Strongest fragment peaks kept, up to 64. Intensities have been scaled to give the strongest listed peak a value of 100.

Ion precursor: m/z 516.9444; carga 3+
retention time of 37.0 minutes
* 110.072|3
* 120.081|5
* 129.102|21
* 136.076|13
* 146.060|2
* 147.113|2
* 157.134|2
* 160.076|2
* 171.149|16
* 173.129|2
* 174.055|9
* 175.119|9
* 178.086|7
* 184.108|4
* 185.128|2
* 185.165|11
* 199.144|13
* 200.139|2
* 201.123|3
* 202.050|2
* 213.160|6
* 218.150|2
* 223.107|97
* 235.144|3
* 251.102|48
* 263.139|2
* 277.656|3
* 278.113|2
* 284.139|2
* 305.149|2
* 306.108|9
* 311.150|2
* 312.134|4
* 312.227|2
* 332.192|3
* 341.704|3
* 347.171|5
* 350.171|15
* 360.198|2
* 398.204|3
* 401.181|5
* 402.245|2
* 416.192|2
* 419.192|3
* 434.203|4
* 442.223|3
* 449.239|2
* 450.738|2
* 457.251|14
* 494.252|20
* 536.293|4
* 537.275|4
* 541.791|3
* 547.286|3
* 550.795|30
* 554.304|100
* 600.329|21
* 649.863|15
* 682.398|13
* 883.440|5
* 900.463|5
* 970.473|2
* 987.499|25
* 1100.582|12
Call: SYVVLSW(+31.99)KPPGQR, probability 90%
Modifications: dioxidation on W7
Formula: C71H109N19O20
Precursor mass error: +1.1 ppm
Intensity explained: 87%
Source protein: Myomesin-1 (MYOM1, P52179)
Protein positions: 652-664
Protein's organism: Homo sapiens
Order taken from the database: S1-Y2, G11-Q12
What each peak is:
Y immonium 136.076
int. VV-CO 171.149
int. LS-CO 173.129
y1 175.119
int. VL-CO 185.165
int. VV 199.144
int. LS 201.123
int. VL 213.160
a2 223.107
int. YV-CO 235.144
b2 251.102
int. YV 263.139
y5^2 277.656
int. SW(+31.99)-CO 278.113
int. SW(+31.99) 306.108
int. VVL 312.227
y6^2 341.704
int. W(+31.99)K 347.171
b3 350.171
y3 360.198
int. LSW(+31.99)-H2O 401.181
int. SW(+31.99)K-H2O 416.192
int. LSW(+31.99) 419.192
int. SW(+31.99)K 434.203
y7-NH3^2 442.223
b4 449.239
y7^2 450.738
y4 457.251
y8^2 494.252
y5-NH3 537.275
y9-H2O^2 541.791
int. LSW(+31.99)K 547.286
y9^2 550.795
y5 554.304
y10^2 600.329
y11^2 649.863
y6 682.398
y7-NH3 883.440
y7 900.463
y8-NH3 970.473
y8 987.499
y9 1100.582

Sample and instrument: Species sampled: Homo sapiens. Conditions of this sample: material: right atrium biopsy; clinical group: mitral valve regurgitation; fraction: 6. Protease for the digest: trypsin. The measurements used Q Exactive as the mass spectrometer and HCD for fragmentation.